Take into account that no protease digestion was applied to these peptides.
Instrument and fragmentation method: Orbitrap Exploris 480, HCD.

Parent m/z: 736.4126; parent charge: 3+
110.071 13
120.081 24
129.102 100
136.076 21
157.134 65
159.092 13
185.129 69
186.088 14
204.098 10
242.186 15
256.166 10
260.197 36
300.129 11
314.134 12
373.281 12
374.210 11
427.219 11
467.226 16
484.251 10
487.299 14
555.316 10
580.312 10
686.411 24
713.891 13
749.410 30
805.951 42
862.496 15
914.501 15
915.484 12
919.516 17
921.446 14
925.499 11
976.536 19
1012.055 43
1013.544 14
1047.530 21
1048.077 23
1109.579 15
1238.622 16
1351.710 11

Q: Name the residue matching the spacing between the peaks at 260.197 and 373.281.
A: Measured gap 113.084 versus residue mass 113.084: a match to leucine or isoleucine (L/I).

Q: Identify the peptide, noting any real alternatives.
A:
  LAANNLLAGLRGEPMPSELKL	confident, 99%

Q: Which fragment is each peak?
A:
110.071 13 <n/a>
120.081 24 <n/a>
129.102 100 <n/a>
136.076 21 <n/a>
157.134 65 <a2>
159.092 13 <n/a>
185.129 69 <b2>
186.088 14 <int AN>
204.098 10 <n/a>
242.186 15 <y2-H2O>
256.166 10 <b3>
260.197 36 <y2>
300.129 11 <int ANN>
314.134 12 <int PSE>
373.281 12 <y3>
374.210 11 <n/a>
427.219 11 <int PSEL>
467.226 16 <b5-NH3>
484.251 10 <b5>
487.299 14 <n/a>
555.316 10 <int PSELK>
580.312 10 <b6-NH3>
686.411 24 <y6>
713.891 13 <y13^2>
749.410 30 <y14^2>
805.951 42 <y15^2>
862.496 15 <y16^2>
914.501 15 <y8>
915.484 12 <n/a>
919.516 17 <y17^2>
921.446 14 <n/a>
925.499 11 <n/a>
976.536 19 <y18^2>
1012.055 43 <y19^2>
1013.544 14 <n/a>
1047.530 21 <n/a>
1048.077 23 <n/a>
1109.579 15 <n/a>
1238.622 16 <n/a>
1351.710 11 <n/a>

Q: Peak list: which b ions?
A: b2, b3 and b5.

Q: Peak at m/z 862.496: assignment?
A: Peak m/z 862.496 -> y16^2: the last 16 residues (LLAGLRGEPMPSELKL), charge 2+.